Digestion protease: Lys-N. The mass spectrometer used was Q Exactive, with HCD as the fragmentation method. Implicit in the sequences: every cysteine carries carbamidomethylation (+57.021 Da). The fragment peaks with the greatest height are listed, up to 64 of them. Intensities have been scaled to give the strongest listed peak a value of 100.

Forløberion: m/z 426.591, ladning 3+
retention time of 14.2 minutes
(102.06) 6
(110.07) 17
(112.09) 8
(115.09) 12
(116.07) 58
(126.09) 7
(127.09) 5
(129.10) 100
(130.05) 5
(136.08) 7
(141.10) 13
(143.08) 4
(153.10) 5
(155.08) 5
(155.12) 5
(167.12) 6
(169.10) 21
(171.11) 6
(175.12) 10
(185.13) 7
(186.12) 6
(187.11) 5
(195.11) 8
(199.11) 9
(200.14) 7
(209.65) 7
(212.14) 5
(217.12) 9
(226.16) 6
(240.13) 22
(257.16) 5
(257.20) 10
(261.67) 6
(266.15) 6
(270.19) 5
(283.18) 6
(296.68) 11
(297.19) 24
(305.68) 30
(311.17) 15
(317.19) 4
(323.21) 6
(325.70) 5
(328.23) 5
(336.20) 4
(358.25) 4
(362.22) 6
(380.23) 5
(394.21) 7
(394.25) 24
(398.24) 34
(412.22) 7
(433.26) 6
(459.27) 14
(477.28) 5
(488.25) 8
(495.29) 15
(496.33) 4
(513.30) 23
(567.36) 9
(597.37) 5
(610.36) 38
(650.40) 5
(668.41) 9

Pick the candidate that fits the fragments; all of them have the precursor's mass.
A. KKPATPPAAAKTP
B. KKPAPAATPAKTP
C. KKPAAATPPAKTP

Option: C; peptide: KKPAAATPPAKTP. b and y ions matched: 4 for A, 8 for B and 11 for C.

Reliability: near certain
Explained peaks:
m/z 116.07: y1
m/z 217.12: y2
m/z 513.30: y5
m/z 257.16: y5^2
m/z 610.36: y6
m/z 305.68: y6^2
m/z 257.20: b2
m/z 129.10: b2^2
m/z 496.33: b5
m/z 567.36: b6
m/z 668.41: b7
m/z 199.11: y2-18
m/z 398.24: y4-18
m/z 495.29: y5-18
m/z 296.68: y6-18^2
m/z 650.40: b7-18
m/z 325.70: b7-18^2
m/z 115.09: internal AA-28
m/z 141.10: internal PA-28
m/z 143.08: internal AA
m/z 167.12: internal PP-28
m/z 169.10: internal PA
m/z 195.11: internal PP
m/z 200.14: internal AK
m/z 226.16: internal KP
m/z 240.13: internal PAA
m/z 266.15: internal PPA
m/z 297.19: internal KPA
m/z 311.17: internal PAAA
m/z 394.25: internal PPAK
m/z 412.22: internal PAAAT